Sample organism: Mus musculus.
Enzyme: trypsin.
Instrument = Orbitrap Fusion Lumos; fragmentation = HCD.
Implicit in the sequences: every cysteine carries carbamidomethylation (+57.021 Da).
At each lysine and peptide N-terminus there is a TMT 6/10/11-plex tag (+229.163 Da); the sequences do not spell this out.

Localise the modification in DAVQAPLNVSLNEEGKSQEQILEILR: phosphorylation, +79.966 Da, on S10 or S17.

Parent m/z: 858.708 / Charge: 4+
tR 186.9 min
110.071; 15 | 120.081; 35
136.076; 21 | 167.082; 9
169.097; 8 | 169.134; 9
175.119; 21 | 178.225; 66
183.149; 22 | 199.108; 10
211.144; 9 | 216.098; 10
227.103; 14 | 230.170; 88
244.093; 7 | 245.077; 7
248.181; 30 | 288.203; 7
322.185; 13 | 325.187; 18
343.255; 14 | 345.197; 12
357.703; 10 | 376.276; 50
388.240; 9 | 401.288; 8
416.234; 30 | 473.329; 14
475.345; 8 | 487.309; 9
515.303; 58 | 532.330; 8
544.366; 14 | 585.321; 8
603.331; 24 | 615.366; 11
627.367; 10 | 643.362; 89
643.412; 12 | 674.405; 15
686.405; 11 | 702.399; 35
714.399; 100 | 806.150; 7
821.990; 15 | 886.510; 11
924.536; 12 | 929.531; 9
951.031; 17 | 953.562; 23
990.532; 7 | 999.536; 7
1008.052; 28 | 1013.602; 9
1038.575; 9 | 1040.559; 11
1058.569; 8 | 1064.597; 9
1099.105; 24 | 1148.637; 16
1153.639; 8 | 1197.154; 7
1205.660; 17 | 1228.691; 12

The ions y12²⁺ at 821.990, y14²⁺ at 951.031 and y15²⁺ at 1008.052 fit S10 and not S17. The modification is on S10: DAVQAPLNVS(+79.97)LNEEGKSQEQILEILR.

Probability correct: 0.99
Peak assignments:
- y1 +R, 175.12
- y2 +L, 288.20
- y3 +I, 401.29
- y5 +LE, 643.41
- y8 +EQI, 1013.60
- y10 +SQ, 1228.69
- y12²⁺ +GK, 821.99
- y13²⁺ +E, 886.51
- y14²⁺ +E, 951.03
- y15²⁺ +N, 1008.05
- y16²⁺ +L, 1064.60
- b1 +D, 345.20
- b2 +A, 416.23
- b3 +V, 515.30
- b4 +Q, 643.36
- b5 +A, 714.40
- b7 +PL, 924.54
- b8 +N, 1038.58
- y15-NH3²⁺, 999.54
- y17-H3PO4²⁺, 1099.11
- y18-H3PO4²⁺, 1148.64
- y19-H3PO4²⁺, 1205.66
- a2, 388.24
- a3, 487.31
- a4, 615.37
- a5, 686.41
- int AP, 169.10
- int PL-CO, 183.15
- int PL, 211.14
- int SQ, 216.10
- int NE, 244.09
- int PLN, 325.19
- int KSQE, 702.40
- cleaved tag, 230.17